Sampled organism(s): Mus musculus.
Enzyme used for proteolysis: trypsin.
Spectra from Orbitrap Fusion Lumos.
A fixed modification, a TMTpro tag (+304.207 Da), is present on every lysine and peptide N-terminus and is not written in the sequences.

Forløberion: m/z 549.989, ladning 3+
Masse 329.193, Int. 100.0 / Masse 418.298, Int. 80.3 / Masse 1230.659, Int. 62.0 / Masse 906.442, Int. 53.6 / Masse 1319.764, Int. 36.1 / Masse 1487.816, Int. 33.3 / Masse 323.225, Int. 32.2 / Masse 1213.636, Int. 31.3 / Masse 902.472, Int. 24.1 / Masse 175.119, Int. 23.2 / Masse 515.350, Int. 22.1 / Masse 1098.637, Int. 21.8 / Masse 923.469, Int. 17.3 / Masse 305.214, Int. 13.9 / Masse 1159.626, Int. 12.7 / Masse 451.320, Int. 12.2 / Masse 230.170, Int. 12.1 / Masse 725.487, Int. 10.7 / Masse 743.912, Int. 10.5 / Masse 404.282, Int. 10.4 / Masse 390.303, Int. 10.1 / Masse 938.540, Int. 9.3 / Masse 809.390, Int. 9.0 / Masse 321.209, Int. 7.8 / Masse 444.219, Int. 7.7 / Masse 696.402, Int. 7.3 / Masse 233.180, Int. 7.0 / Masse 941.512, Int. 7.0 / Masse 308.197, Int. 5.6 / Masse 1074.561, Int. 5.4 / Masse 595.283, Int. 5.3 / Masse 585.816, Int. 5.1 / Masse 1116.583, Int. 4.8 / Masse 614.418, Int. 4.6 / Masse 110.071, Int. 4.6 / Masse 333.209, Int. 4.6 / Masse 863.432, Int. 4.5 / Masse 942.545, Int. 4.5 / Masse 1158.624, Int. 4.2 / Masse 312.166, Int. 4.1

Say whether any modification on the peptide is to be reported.
No, there is none to report.

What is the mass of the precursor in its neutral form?
Neutral mass: 1646.945 Da; formula: (m/z − 1.00728) × 3.

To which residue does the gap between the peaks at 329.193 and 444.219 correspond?
Difference 115.026, in line with aspartate (D) (residue mass 115.027).

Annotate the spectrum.
329.193 y3; 418.298 b1; 1230.659 y11; 906.442 y8-NH3; 1319.764 b9; 1213.636 y11-NH3; 175.119 y1; 515.350 b2; 923.469 y8; 305.214 whole tag; 725.487 b4; 390.303 a1; 809.390 y7-NH3; 444.219 y4; 308.197 int(PPL); 595.283 int(PPRED); 1116.583 y10-NH3; 312.166 y3-NH3

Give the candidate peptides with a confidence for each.
LPPLPPREDGPR (prob. 0.99)

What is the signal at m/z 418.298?
That peak, m/z 418.298, is b1: the first residue (L), charge 1+.

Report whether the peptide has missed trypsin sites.
Missed cleavage count: 1; located after R7.

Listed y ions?
y1, y3, y4, y8 and y11.

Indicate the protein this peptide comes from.
Protein CREG1 (Creg1, O88668), residues 46 to 57.